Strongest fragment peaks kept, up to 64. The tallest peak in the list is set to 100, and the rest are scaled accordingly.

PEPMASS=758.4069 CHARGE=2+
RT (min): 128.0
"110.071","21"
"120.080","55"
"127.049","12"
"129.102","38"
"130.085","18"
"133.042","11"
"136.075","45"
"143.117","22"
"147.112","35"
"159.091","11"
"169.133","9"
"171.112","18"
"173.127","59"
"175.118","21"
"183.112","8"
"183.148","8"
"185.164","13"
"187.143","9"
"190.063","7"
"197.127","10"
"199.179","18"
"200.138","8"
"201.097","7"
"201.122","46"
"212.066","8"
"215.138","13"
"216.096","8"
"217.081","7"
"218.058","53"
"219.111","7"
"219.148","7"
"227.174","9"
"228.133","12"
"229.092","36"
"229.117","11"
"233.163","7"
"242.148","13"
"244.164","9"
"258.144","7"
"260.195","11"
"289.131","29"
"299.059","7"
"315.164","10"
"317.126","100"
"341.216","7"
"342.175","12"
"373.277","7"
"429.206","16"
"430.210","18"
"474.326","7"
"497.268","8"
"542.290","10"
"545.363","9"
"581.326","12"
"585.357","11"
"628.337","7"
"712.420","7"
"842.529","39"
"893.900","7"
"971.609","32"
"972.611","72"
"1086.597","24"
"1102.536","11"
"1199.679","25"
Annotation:
mz,ion
147.112,y(1)
260.195,y(2)
373.277,y(3)
474.326,y(4)
545.363,y(5)
842.529,y(8)
1086.597,y(10)
1199.679,y(11)
218.058,b(2)
317.126,b(3)
430.210,b(4)
129.102,y(1)-18
130.085,y(1)-17
133.042,a(1)
190.063,a(2)
289.131,a(3)
Possible sequences: {"C(cam)GVLDEPSIATILK": "secure"}
Mods: carbamidomethylation on C1; Formula: C66H114N16O22S; Monoisotopic mass: 1514.8014 Da; Share of listed intensity explained: 35%; Bonds covered: 9 of 13; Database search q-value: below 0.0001; Organism: Sparus aurata; Stretches of unproven order: C1-G2, D5-E6, P7-I9
Another precursor seems to contribute: TVNNIPTISSIILK (2+), giving b(2) 201.122, b(3) 315.164, b(4) 429.206, b(5) 542.290, y(9) 971.609

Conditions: The biological material was derived from Sparus aurata. The digest was prepared with trypsin. The data come from Q Exactive.